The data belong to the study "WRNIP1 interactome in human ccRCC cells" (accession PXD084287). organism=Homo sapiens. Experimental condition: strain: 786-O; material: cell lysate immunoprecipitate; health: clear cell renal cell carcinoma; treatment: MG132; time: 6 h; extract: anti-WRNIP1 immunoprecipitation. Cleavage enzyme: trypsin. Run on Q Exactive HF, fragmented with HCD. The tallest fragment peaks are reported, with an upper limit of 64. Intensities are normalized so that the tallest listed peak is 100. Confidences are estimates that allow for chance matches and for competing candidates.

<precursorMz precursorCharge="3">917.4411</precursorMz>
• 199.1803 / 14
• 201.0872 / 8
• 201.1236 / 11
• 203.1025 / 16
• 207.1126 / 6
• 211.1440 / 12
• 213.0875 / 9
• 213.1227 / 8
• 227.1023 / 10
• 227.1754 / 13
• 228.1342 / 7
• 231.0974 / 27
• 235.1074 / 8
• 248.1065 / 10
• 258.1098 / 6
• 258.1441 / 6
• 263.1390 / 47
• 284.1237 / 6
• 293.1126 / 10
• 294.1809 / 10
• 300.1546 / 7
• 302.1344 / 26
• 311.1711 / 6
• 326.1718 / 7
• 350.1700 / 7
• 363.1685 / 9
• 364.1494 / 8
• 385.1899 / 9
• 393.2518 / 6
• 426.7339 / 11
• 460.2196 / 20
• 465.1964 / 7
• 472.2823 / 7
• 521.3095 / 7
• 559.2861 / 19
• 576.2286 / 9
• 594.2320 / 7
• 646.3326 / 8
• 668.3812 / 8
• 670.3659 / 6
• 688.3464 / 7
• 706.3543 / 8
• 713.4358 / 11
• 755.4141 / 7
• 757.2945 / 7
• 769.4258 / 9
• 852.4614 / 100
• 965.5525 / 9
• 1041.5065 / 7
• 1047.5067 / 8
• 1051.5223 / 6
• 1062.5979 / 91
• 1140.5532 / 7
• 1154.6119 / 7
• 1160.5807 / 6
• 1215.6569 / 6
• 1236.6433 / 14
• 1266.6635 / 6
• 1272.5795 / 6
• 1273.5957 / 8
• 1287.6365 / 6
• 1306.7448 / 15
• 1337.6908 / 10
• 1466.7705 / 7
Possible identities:
1) TEAYEYAQSLGAETC[Propionamide]PLPSFQVFK	very likely
PTMs: propionamide on C15
Monoisotopic mass: 2749.2945 Da
Error: +2.5 ppm
Source protein: Protein transport protein Sec16A (SEC16A, O15027)
Position in protein: 1783-1806
Assigned peaks: 294.1809 -> y2 +FK | 393.2518 -> y3 +V | 521.3095 -> y4 +Q | 668.3812 -> y5 +F | 755.4141 -> y6 +S | 852.4614 -> y7 +P | 426.7339 -> y7(2+) | 965.5525 -> y8 +L | 1062.5979 -> y9 +P | 1236.6433 -> y10 +C[Propionamide] | 1337.6908 -> y11 +T | 231.0974 -> b2 +TE | 302.1344 -> b3 +A | 465.1964 -> b4 +Y | 757.2945 -> b6 +EY | 213.0875 -> b2-H2O | 284.1237 -> b3-H2O | 576.2286 -> b5-H2O | 203.1025 -> a2 | 201.0872 -> int EA | 201.1236 -> int SL | 207.1126 -> int AY-CO | 211.1440 -> int PL | 228.1342 -> int QV | 235.1074 -> int AY | 258.1098 -> int GAE | 258.1441 -> int SLG | 293.1126 -> int YE | 363.1685 -> int YAQ | 364.1494 -> int EAY | 385.1899 -> int C[Propionamide]PL | 460.2196 -> int PSFQ | 559.2861 -> int PSFQV | 706.3543 -> int PSFQVF